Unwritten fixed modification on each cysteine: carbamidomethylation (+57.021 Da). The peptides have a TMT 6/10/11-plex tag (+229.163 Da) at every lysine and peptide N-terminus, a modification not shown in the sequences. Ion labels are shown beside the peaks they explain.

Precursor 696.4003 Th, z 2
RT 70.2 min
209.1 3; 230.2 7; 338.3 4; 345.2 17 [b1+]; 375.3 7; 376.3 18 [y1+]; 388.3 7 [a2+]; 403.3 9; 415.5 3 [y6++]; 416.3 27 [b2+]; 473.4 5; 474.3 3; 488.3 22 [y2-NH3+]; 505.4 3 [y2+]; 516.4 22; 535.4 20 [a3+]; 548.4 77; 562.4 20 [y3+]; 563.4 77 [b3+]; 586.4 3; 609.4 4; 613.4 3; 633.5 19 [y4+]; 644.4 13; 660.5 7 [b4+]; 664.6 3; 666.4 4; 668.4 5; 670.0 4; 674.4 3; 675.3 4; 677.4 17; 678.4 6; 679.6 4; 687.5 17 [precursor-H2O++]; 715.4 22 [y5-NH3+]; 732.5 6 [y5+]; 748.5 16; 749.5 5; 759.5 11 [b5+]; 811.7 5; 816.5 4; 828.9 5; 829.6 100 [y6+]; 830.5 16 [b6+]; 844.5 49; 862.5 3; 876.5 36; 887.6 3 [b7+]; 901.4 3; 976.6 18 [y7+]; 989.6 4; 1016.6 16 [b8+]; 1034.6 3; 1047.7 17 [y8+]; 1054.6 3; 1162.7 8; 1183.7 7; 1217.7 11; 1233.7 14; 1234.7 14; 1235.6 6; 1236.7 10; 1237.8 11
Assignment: DAFPVAGQ[+0.9840]K
Probability correct: 0.99
Runners-up: nothing close
Elemental formula: C58[13C]8H104N12[15N]2O18; Theoretical neutral mass: 1390.7862 Da; Precursor mass error: -0.1 ppm; Backbone bonds with an ion: 8 of 8; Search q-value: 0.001; Neutral mass: 1390.786 Da; Order taken from the database: none

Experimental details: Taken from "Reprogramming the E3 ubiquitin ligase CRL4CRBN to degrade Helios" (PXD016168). Species of origin: Homo sapiens. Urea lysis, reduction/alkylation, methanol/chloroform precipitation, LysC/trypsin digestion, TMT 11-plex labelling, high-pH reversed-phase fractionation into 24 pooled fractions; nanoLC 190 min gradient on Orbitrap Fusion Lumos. Sample details: run type: fraction series; strain: Jurkat; material: cells; health: T-cell acute lymphoblastic leukemia cell line; time: 4 hours; tmt channels: vehicle (DMSO) x3, ALV1 1 µM, ALV2 1 µM; fraction: 24. Protease: trypsin. Instrument: Orbitrap Fusion Lumos (fragmentation by CID). Low-resolution MS/MS; allow 0.5 m/z on fragment masses.